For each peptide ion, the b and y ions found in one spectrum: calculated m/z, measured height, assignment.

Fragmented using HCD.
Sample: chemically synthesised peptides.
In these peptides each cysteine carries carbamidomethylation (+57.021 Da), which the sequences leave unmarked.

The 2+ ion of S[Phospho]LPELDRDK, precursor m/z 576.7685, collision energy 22
1. 147.113 | 2 y1
2. 262.140 | 1 y2
3. 281.090 | 4 b2
4. 418.241 | 6 y3
5. 436.727 | 100 y7 2+
6. 493.269 | 15 y8 2+
7. 533.268 | 5 y4
8. 646.352 | 5 y5
9. 775.394 | 4 y6
10. 872.447 | 22 y7
11. 1006.424 | 2 b8

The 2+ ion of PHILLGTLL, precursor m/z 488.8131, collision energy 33
1. 132.102 | 74 y1
2. 235.119 | 94 b2
3. 245.186 | 77 y2
4. 346.234 | 2 y3
5. 348.203 | 51 b3
6. 366.724 | 5 b7 2+
7. 461.287 | 56 b4
8. 574.371 | 48 b5
9. 631.393 | 43 b6
10. 732.440 | 100 b7
11. 845.524 | 18 b8

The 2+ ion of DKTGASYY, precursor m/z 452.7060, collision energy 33
1. 182.081 | 100 y1
2. 244.129 | 11 b2
3. 345.145 | 14 y2
4. 345.177 | 3 b3
5. 362.169 | 14 b7 2+
6. 402.198 | 2 b4
7. 473.235 | 9 b5
8. 560.267 | 17 b6
9. 661.283 | 2 y6
10. 723.331 | 11 b7

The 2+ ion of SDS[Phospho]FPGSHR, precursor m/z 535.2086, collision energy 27
1. 175.119 | 9 y1
2. 203.066 | 8 b2
3. 277.146 | 16 y5 2+
4. 312.178 | 3 y2
5. 350.680 | 9 y6 2+
6. 370.065 | 6 b3
7. 399.210 | 2 y3
8. 434.179 | 5 y7 2+
9. 456.231 | 9 y4
10. 553.284 | 100 y5
11. 700.353 | 17 y6
12. 867.351 | 2 y7

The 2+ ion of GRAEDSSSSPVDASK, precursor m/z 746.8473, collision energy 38
1. 147.113 | 36 y1
2. 214.130 | 7 b2
3. 234.145 | 66 y2
4. 285.167 | 3 b3
5. 305.182 | 48 y3
6. 352.154 | 2 b7 2+
7. 414.210 | 11 b4
8. 420.209 | 37 y4
9. 439.186 | 2 b9 2+
10. 487.712 | 5 b10 2+
11. 519.277 | 2 y5
12. 529.237 | 57 b5
13. 594.760 | 2 b12 2+
14. 630.279 | 1 b13 2+
15. 703.301 | 12 b7
16. 790.333 | 20 b8
17. 877.365 | 94 b9
18. 964.458 | 7 y10
19. 974.417 | 4 b10
20. 1073.486 | 15 b11
21. 1188.513 | 100 b12
22. 1208.528 | 2 y12
23. 1259.550 | 11 b13
24. 1279.565 | 3 y13
25. 1346.582 | 6 b14

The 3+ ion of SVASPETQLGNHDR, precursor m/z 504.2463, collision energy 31
1. 175.119 | 41 y1
2. 187.108 | 62 b2
3. 258.145 | 14 b3
4. 290.146 | 3 y2
5. 345.177 | 5 b4
6. 427.205 | 5 y3
7. 470.733 | 14 y8 2+
8. 535.255 | 8 y9 2+
9. 541.248 | 3 y4
10. 583.781 | 100 y10 2+
11. 598.269 | 38 y5
12. 627.297 | 24 y11 2+
13. 662.816 | 19 y12 2+
14. 672.320 | 5 b7
15. 711.353 | 22 y6
16. 712.350 | 5 y13 2+
17. 839.412 | 19 y7
18. 940.460 | 22 y8
19. 1069.502 | 8 y9
20. 1166.555 | 5 y10

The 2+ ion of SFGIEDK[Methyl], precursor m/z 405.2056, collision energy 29
1. 161.128 | 14 y1
2. 235.108 | 10 b2
3. 276.155 | 22 y2
4. 292.129 | 4 b3
5. 361.690 | 3 y6 2+
6. 405.198 | 17 y3
7. 518.282 | 7 y4
8. 575.304 | 100 y5
9. 722.372 | 4 y6

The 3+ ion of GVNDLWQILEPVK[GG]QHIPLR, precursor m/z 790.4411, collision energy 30
1. 157.097 | 14 b2
2. 175.119 | 9 y1
3. 271.140 | 10 b3
4. 385.256 | 61 y3
5. 386.167 | 25 b4
6. 498.340 | 15 y4
7. 499.251 | 19 b5
8. 503.301 | 7 y7 2+
9. 552.835 | 4 y8 2+
10. 601.362 | 93 y9 2+
11. 635.399 | 14 y5
12. 665.883 | 25 y10 2+
13. 685.330 | 12 b6
14. 722.425 | 67 y11 2+
15. 763.457 | 11 y6
16. 778.967 | 65 y12 2+
17. 813.389 | 5 b7
18. 842.996 | 52 y13 2+
19. 926.473 | 6 b8
20. 936.036 | 100 y14 2+
21. 992.578 | 16 y15 2+
22. 1005.595 | 13 y7
23. 1050.092 | 17 y16 2+
24. 1104.664 | 3 y8
25. 1107.113 | 14 y17 2+
26. 1201.716 | 51 y9
27. 1330.759 | 14 y10
28. 1443.843 | 11 y11
29. 1556.927 | 5 y12

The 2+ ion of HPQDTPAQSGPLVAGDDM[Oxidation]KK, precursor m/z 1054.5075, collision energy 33
1. 235.119 | 100 b2
2. 275.208 | 7 y2
3. 422.243 | 27 y3
4. 478.204 | 11 b4
5. 537.270 | 25 y4
6. 579.252 | 25 b5
7. 709.319 | 25 y6
8. 765.385 | 7 y15 2+
9. 780.356 | 43 y7
10. 937.452 | 9 y18 2+
11. 985.978 | 64 y19 2+
12. 1233.614 | 23 y12
13. 1328.659 | 23 b13
14. 1399.696 | 9 b14
15. 1529.763 | 11 y15

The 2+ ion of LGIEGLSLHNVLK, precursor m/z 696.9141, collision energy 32
1. 147.113 | 32 y1
2. 171.113 | 37 b2
3. 260.197 | 30 y2
4. 284.197 | 35 b3
5. 359.265 | 7 y3
6. 405.745 | 4 y7 2+
7. 413.239 | 17 b4
8. 462.287 | 3 y8 2+
9. 470.261 | 16 b5
10. 473.308 | 33 y4
11. 490.798 | 16 y9 2+
12. 517.785 | 8 b10 2+
13. 555.319 | 34 y10 2+
14. 567.319 | 3 b11 2+
15. 583.345 | 3 b6
16. 610.367 | 47 y5
17. 611.861 | 19 y11 2+
18. 640.372 | 25 y12 2+
19. 670.377 | 3 b7
20. 723.451 | 23 y6
21. 783.461 | 2 b8
22. 810.483 | 80 y7
23. 920.520 | 7 b9
24. 923.567 | 22 y8
25. 980.589 | 100 y9
26. 1034.563 | 10 b10
27. 1109.631 | 64 y10
28. 1133.631 | 18 b11
29. 1222.715 | 4 y11
30. 1246.715 | 7 b12
31. 1279.737 | 8 y12